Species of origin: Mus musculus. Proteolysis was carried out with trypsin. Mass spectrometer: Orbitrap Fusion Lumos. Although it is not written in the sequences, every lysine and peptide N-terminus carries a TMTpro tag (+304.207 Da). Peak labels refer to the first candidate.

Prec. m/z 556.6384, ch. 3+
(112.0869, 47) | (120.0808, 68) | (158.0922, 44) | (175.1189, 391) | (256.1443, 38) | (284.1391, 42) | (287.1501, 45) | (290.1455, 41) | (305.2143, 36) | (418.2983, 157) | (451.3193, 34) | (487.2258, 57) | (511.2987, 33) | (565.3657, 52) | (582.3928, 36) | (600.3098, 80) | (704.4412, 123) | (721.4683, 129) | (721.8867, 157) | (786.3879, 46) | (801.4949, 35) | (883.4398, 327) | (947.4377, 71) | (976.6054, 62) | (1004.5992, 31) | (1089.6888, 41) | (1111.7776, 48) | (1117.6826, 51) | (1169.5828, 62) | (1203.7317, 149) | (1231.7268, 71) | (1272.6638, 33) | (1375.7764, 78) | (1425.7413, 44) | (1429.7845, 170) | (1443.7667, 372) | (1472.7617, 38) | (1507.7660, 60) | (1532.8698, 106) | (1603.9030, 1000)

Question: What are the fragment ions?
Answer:
112.09 imm R-NH3
120.08 imm F
158.09 y1-NH3
175.12 y1
290.15 y2
305.21 whole tag
418.30 b1
487.23 y4-CH4SO
565.37 b2
600.31 y5-CH4SO
704.44 b3-NH3
721.47 b3
786.39 y6-CH4SO
801.49 b4-NH3
883.44 y7-CH4SO
947.44 y7
976.61 a5
1004.60 b5
1089.69 a6
1117.68 b6
1203.73 a7
1231.73 b7
1429.78 b9-CH4SO

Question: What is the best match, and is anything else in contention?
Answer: LFRPWLNM(ox)DR
Est. probability: 0.99
Competing matches: none

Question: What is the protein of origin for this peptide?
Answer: Branched-chain-amino-acid aminotransferase, mitochondrial (Bcat2, O35855), residues 118 to 127 (other genes whose proteins hold it: 1).

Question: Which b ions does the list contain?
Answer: b1, b2, b3, b5, b6 and b7.